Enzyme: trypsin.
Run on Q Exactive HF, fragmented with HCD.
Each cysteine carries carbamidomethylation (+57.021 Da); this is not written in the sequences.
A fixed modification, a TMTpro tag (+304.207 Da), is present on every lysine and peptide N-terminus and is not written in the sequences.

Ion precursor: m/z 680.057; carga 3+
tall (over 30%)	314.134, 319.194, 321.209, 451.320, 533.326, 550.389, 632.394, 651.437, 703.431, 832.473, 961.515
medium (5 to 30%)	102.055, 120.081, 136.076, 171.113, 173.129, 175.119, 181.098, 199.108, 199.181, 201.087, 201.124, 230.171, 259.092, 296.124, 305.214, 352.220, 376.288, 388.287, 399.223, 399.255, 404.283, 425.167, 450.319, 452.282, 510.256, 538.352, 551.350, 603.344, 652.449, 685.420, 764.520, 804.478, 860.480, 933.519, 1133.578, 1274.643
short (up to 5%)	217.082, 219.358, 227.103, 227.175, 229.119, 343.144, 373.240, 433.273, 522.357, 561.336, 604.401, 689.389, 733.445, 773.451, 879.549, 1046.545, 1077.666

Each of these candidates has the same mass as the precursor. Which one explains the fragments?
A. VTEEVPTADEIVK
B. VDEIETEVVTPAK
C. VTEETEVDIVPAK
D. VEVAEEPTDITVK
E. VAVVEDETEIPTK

It is D, VEVAEEPTDITVK. Matched b and y ion counts: 3 for A, 3 for B, 3 for C, 12 for D and 2 for E.

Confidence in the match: 0.99
Annotated peaks: 451.32 is y1, 550.39 is y2, 651.44 is y3, 764.52 is y4, 879.55 is y5, 404.28 is b1, 533.33 is b2, 632.39 is b3, 703.43 is b4, 832.47 is b5, 961.52 is b6, 1274.64 is b9, 685.42 is b4-H2O, 376.29 is a1, 604.40 is a3, 804.48 is a5, 933.52 is a6, 171.11 is internal VA, 173.13 is internal TV-CO, 181.10 is internal PT-H2O, 199.11 is internal PT, 201.09 is internal AE, 201.12 is internal TV, 217.08 is internal TD, 227.10 is internal EP, 229.12 is internal EV, 259.09 is internal EE, 296.12 is internal PTD-H2O, 314.13 is internal PTD, 102.06 is E immonium, 305.21 is intact tag